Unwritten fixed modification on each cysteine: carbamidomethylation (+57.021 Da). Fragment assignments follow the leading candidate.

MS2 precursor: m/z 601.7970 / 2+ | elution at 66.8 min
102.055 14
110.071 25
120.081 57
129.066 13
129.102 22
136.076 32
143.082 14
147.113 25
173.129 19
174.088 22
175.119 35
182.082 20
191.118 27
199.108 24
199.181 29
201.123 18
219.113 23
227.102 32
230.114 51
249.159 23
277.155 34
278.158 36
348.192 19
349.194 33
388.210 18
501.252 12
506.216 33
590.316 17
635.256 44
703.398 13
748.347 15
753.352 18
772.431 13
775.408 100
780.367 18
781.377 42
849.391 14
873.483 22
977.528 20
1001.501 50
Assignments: 175.119 -> y1 +R | 775.408 -> y6 | 388.210 -> y6++ | 1001.501 -> y8 +PE | 501.252 -> y8++ | 174.088 -> a2 | 102.055 -> imm(E) | 120.081 -> imm(F)
Proposed sequence: NSPEPNEFLR
Est. probability: 35%
Competing matches: none found
Neutral mass: 1201.579 Da

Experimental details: The digesting enzyme was trypsin. The technique used to fragment the peptides was HCD.